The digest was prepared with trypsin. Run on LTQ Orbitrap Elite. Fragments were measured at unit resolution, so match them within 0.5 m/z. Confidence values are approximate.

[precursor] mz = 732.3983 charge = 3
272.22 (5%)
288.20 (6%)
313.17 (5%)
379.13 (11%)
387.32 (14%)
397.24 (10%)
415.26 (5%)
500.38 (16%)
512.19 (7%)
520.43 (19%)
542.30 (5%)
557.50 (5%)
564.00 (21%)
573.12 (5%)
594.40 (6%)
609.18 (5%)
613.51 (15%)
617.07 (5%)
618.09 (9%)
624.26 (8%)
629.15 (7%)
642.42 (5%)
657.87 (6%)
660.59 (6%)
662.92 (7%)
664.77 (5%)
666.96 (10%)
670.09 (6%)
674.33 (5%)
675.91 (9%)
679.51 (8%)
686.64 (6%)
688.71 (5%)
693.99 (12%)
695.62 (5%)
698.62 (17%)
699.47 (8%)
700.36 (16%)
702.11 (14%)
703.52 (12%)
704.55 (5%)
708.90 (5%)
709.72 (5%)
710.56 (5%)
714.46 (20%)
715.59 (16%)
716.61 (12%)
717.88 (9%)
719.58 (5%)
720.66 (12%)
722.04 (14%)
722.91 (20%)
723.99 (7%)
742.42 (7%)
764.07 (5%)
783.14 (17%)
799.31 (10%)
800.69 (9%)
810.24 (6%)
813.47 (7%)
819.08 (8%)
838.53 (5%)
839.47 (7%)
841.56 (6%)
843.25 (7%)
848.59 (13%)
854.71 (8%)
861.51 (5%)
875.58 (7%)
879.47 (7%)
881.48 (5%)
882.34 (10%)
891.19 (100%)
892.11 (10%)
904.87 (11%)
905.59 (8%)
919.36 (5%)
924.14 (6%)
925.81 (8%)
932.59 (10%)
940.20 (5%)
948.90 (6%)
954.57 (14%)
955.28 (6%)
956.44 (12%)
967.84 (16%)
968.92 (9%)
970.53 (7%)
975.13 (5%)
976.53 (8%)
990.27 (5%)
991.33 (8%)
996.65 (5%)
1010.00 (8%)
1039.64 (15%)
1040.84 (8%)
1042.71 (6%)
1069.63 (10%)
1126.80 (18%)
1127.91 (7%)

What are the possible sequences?
EVSVPEEDAISPESLILVLR
Chance of being right: 0.99

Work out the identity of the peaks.
387.32: y3
397.24: b4-H2O
415.26: b4
500.38: y4
520.43: y9²⁺
564.00: y10²⁺
613.51: y5
783.14: b15-H2O²⁺
848.59: b16²⁺
891.19: y16²⁺
954.57: b18²⁺
956.44: b9
1039.64: y9
1069.63: b10
1126.80: y10
1127.91: y10 isotope

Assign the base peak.
The peak at m/z 891.19 is y16²⁺: the last 16 residues (PEEDAISPESLILVLR), charge 2+.

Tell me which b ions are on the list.
b4, b9, b10, b16 and b18.

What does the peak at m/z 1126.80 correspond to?
m/z 1126.80 is due to y10, that is, the last 10 residues (SPESLILVLR), charge 1+.